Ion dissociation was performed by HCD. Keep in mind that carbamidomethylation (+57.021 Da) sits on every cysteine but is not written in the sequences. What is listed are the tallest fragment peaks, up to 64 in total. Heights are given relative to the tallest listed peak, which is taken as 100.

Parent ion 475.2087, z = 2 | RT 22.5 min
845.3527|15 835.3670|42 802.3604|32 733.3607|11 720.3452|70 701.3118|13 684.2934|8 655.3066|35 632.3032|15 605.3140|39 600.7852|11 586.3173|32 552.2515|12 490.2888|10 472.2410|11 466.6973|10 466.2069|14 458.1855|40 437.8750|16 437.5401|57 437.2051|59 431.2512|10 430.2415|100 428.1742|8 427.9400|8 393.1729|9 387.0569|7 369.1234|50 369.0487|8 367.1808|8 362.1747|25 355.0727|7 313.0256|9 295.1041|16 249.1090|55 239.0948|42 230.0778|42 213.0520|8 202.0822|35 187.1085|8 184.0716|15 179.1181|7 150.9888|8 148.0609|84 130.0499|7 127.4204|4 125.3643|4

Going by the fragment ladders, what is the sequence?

Precursor: m/z 475.2087; charge: 2+; neutral mass: 948.403 Da.

y ions: C-terminus first, starting mass water plus a proton (19.018):
y1 148.0609: +129.0431 = E
y2 249.1090: +101.0481 = T
y4 490.2888: +241.1798 = a gap consistent with K + L/I
y5 605.3140: +115.0252 = D
y6 720.3452: +115.0312 = D
y7 835.3670: +115.0218 = D
MH+ exceeds the last y ion by 114.04, corresponding to N

We read the b series from the N-terminus, starting from a proton (1.007):
b2 230.0778: +229.0705 = a gap consistent with D + N
b 701.3118: +471.2340 = a gap (residues unknown)
b 802.3604: +101.0486 = T
Last b -> MH+ - H2O (whole peptide): 129.04 = E

Putting the steps together: NDDD<241.1798>TE. This is not a full sequence.

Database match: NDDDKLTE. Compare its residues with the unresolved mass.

KL accounts for the 241.1798 gap (calc. 241.179).
Calculated mass 948.404 Da; observed 948.403 Da.

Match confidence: almost certain
Peaks accounted for:
m/z 148.06: y(1)
m/z 720.35: y(6)
m/z 249.11: y(2)
m/z 835.37: y(7)
m/z 230.08: b(2)
m/z 605.31: y(5)
m/z 202.08: a(2)
m/z 802.36: b(7)
m/z 466.21: prec-H2O++
m/z 701.31: b(6)
m/z 472.24: int(DDKL)
m/z 466.70: prec-NH3++
m/z 490.29: y(4)
m/z 393.17: b(7)-NH3++
m/z 213.05: b(2)-NH3
m/z 130.05: y(1)-H2O